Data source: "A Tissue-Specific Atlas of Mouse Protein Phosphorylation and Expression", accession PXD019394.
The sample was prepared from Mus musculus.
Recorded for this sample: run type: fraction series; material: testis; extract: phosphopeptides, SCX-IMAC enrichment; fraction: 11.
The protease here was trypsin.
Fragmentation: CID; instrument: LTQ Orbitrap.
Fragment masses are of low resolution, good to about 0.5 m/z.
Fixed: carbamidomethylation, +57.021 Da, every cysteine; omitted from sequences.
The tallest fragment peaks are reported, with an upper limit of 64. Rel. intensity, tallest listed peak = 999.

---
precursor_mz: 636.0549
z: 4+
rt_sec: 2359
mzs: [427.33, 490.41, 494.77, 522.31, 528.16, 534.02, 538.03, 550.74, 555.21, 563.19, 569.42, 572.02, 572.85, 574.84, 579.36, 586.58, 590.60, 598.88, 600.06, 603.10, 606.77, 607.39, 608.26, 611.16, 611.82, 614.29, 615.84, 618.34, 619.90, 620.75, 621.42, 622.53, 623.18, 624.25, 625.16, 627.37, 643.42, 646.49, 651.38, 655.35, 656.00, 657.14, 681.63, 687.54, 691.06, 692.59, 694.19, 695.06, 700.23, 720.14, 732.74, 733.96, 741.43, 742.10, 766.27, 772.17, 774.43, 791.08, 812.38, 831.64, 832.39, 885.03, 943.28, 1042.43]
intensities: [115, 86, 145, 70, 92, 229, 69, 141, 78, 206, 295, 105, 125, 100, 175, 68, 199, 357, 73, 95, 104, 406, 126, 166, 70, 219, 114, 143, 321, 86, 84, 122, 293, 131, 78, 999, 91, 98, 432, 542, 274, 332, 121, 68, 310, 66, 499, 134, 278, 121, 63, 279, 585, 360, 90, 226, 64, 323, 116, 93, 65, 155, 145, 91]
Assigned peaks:
490.41 y8 2+
534.02 y9 2+
555.21 b5-H2O
569.42 y10 2+
619.90 y11 2+
655.35 y12 2+
657.14 y19 3+
691.06 y13 2+
692.59 y14-H3PO4 2+
741.43 y14 2+
766.27 y6
791.08 y15 2+
812.38 b8-H2O
885.03 y17 2+
1042.43 b10-H2O
Likeliest peptide: QVDTEEAGMVTAATASNVKAS[+79.9663]PKR
Posterior probability: 98%
Mass error: -1.4 ppm
Matched intensity: 29%
Source protein: PC4 and SFRS1-interacting protein (Psip1, Q99JF8)
Position in protein: 156-179
Taxon: Mus musculus
Residues the ladder does not order: Q1-E5, E6-A7, G8-M9, N17-V18, K19-R24